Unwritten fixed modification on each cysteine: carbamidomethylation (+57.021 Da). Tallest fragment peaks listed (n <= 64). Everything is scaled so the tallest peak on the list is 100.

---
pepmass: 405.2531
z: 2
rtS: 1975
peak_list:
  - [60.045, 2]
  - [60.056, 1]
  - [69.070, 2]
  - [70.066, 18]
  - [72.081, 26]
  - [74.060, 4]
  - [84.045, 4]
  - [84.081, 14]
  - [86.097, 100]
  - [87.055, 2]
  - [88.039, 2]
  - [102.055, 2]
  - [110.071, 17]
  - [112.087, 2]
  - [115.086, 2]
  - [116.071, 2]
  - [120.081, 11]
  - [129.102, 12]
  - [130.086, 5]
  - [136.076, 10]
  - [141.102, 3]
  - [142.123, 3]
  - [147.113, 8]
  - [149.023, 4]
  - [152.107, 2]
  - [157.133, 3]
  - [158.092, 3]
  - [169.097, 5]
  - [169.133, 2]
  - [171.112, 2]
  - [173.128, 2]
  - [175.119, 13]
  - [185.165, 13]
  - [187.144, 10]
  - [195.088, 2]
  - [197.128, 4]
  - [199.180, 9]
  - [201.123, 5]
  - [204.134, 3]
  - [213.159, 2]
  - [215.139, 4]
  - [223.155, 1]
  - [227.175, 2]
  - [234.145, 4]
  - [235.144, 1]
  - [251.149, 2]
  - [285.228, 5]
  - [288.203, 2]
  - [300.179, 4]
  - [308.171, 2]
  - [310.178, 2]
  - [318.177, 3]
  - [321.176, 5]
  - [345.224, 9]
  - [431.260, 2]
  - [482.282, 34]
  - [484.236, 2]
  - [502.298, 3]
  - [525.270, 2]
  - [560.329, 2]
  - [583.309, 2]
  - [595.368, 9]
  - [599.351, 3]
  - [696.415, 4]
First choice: LTLHGLR
Match probability: 99%
Elemental formula: C36H64N12O9 | Monoisotopic mass: 808.4919 Da | Error: -0.3 ppm | Intensity explained: 51% | Cleavages seen: 6 of 6 | Protein match: RNA helicase (G4V6L7) | Location: 256-262 | Organism: Schistosoma mansoni | Measured neutral mass: 808.492 Da | Order not fixed by the main ion series: none
Annotated peaks: y1 (175.119), y2 (288.203), y3 (345.224), y4 (482.282), y5 (595.368), y6 (696.415), b2 (215.139), y1-NH3 (158.092), b2-H2O (197.128), a2 (187.144), GL internal (171.112), HG internal (195.088), LH-CO internal (223.155), LH internal (251.149), LHG internal (308.171), immonium T (74.060), immonium L/I (86.097), immonium H (110.071), immonium R-NH3 (112.087)

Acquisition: Material from Schistosoma mansoni was analysed. Recorded for this sample: material: male head; time: adult, 45 days after mouse infection; sex: male. The proteins had been digested by trypsin.